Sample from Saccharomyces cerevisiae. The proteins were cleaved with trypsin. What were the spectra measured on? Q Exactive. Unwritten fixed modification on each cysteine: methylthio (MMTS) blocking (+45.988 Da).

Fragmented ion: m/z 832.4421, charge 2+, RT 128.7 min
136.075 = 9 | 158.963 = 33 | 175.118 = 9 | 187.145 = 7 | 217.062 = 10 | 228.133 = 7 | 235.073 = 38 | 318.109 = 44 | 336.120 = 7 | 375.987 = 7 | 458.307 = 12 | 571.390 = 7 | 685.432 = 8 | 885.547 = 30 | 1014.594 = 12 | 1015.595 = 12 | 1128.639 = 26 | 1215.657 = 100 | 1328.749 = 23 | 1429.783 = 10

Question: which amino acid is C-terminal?
R (arginine).

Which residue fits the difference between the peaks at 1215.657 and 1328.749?
Peak-to-peak difference 113.092; matches leucine or isoleucine (L/I), residue mass 113.084.

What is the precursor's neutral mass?
(m/z − 1.00728) × 2 = 1662.870 Da.

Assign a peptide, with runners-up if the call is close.
M[Oxidation]STISNESLNLGLLR
Confidence: very likely
Not ruled out: n/a

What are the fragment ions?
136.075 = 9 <none> | 158.963 = 33 <none> | 175.118 = 9 <y1> | 187.145 = 7 <none> | 217.062 = 10 <b2-H2O> | 228.133 = 7 <internal LN> | 235.073 = 38 <b2> | 318.109 = 44 <b3-H2O> | 336.120 = 7 <b3> | 375.987 = 7 <none> | 458.307 = 12 <y4> | 571.390 = 7 <y5> | 685.432 = 8 <y6> | 885.547 = 30 <y8> | 1014.594 = 12 <y9> | 1015.595 = 12 <y9 isotope> | 1128.639 = 26 <y10> | 1215.657 = 100 <y11> | 1328.749 = 23 <y12> | 1429.783 = 10 <y13>

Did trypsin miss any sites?
No missed cleavages.

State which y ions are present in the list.
y1, y4, y5, y6, y8, y9, y10, y11, y12 and y13.

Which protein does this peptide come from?
Bud site selection protein 4 (BUD4, P47136), residues 74 to 88.